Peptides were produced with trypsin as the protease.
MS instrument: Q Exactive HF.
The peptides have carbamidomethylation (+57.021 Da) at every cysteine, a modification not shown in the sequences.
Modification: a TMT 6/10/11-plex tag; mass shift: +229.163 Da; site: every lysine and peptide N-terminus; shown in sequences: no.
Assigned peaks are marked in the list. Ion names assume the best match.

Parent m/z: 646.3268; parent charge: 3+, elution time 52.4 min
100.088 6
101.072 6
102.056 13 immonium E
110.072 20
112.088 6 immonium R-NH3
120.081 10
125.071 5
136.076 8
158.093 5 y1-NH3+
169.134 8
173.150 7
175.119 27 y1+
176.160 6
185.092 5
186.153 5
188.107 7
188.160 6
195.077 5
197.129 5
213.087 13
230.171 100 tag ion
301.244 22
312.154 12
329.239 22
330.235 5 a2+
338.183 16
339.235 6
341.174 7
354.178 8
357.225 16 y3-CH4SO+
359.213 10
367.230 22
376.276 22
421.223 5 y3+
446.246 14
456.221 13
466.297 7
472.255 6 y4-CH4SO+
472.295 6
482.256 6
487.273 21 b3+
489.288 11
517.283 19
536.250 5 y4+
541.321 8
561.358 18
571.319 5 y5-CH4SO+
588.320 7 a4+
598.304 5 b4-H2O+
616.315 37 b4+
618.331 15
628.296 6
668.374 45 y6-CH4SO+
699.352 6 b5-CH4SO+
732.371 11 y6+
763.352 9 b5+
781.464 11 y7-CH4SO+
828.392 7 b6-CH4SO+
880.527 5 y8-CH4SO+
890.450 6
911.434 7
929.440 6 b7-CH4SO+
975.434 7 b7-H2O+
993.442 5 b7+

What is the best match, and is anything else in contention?
GAEEM[Oxidation]ETVIPVDVM[Oxidation]R, probability 99%

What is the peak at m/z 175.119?
That peak, m/z 175.119, is y1+: the last residue (R), charge 1+.

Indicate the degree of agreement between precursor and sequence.
Calculated m/z: 646.3234; error: +5.2 ppm.